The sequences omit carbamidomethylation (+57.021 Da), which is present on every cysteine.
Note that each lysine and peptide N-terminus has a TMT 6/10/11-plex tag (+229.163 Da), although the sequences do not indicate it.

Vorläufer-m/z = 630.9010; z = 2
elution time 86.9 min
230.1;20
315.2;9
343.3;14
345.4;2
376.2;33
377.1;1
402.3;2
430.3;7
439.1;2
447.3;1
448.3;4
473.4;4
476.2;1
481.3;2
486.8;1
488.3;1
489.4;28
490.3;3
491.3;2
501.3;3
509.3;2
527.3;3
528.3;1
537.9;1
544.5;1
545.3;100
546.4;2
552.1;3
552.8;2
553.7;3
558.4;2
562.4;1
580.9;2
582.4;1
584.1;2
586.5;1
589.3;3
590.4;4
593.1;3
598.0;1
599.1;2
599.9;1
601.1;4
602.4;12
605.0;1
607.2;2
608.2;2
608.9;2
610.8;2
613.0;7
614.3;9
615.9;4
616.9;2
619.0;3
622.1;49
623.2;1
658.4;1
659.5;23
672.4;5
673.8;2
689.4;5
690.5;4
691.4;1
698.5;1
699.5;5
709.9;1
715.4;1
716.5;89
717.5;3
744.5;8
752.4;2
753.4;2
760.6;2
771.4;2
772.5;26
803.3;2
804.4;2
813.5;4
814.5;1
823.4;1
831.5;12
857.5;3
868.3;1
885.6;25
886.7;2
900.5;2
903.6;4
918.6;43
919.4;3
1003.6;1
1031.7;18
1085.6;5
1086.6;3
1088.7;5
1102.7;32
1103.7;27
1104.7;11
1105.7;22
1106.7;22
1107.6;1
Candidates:
* LSDNILK, 99%
Formula: C51[13C]8H103N11[15N]2O16; Theoretical neutral mass: 1259.7855 Da; Share of listed intensity explained: 61%; Cleavages seen: 6 of 6; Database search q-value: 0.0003; Protein match: Nesprin-2 (SYNE2, Q8WXH0); Protein's organism: Homo sapiens; Observed mass: 1259.787 Da; Order not shown by the fragments: none
Assignments: 376.2 is y1, 489.4 is y2, 602.4 is y3, 716.5 is y4, 831.5 is y5, 918.6 is y6, 343.3 is b1, 430.3 is b2, 545.3 is b3, 659.5 is b4, 772.5 is b5, 885.6 is b6, 699.5 is y4-NH3, 813.5 is y5-H2O, 527.3 is b3-H2O, 315.2 is a1, 402.3 is a2, 857.5 is a6, 622.1 is p-H2O++, 377.1 is y1 iso1, 490.3 is y2 iso1, 528.3 is b3-H2O iso1, 546.4 is b3 iso1, 717.5 is y4 iso1, 886.7 is b6 iso1, 919.4 is y6 iso1

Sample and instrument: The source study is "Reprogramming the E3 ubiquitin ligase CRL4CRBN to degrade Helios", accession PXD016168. Material from Homo sapiens was analysed. Experimental condition: run type: fraction series; strain: Jurkat; material: cells; health: T-cell acute lymphoblastic leukemia cell line; time: 4 hours; tmt channels: vehicle (DMSO) x3, ALV1 1 µM, ALV2 1 µM; fraction: 9. Digestion: trypsin. Instrument: Orbitrap Fusion Lumos; fragmentation: CID. Fragment tolerance: 0.5 m/z.